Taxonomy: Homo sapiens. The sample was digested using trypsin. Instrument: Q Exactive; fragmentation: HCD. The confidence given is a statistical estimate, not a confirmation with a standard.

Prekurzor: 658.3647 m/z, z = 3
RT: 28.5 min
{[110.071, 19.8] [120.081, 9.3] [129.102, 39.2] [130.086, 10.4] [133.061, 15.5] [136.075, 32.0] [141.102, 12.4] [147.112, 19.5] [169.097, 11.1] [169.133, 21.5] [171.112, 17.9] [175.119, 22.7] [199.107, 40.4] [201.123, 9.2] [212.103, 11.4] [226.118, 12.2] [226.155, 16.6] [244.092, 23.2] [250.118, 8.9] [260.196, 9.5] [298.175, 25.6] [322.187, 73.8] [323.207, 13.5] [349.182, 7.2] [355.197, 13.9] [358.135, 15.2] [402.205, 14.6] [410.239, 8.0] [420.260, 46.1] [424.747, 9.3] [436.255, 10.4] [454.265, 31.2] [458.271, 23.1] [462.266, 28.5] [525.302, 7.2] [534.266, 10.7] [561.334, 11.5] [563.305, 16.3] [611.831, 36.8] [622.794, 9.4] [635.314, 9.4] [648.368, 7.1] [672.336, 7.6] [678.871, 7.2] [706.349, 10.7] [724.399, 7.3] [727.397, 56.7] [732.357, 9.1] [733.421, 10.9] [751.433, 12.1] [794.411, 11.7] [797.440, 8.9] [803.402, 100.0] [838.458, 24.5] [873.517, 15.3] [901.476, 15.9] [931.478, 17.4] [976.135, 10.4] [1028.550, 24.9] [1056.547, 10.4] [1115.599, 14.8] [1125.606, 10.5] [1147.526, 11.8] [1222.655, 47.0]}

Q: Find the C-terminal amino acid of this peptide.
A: It is arginine (R).

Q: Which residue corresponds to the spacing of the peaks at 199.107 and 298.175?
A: A gap of 99.068 fits valine (V), residue mass 99.068.

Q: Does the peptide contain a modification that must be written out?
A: No modifications to list.

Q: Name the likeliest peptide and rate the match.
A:
* TPVPEKVPPPKPATPDFR	confident

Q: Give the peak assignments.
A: y7 803.402, y2 322.187, y11 1222.655, PPPK internal 420.260, b2 199.107, y11++ 611.831, VPEK internal 454.265, b3 298.175, y9 1028.550, y15++ 838.458, y1 175.119, a2 171.112, PK internal 226.155, y10++ 563.305, y7++ 402.205, PEK internal 355.197, PPK internal 323.207, PA-CO internal 141.102, b7 751.433, PA internal 169.097, b7-H2O 733.421, y6 706.349, y4 534.266, y10 1125.606, y5 635.314, b8++ 424.747, immonium F 120.081, PEKVPP internal 648.368

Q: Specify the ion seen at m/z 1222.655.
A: m/z 1222.655 = y11; the last 11 residues (PPPKPATPDFR), charge 1+.

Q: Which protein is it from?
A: Myosin light chain kinase, smooth muscle (MYLK, Q15746), residues 965 to 982.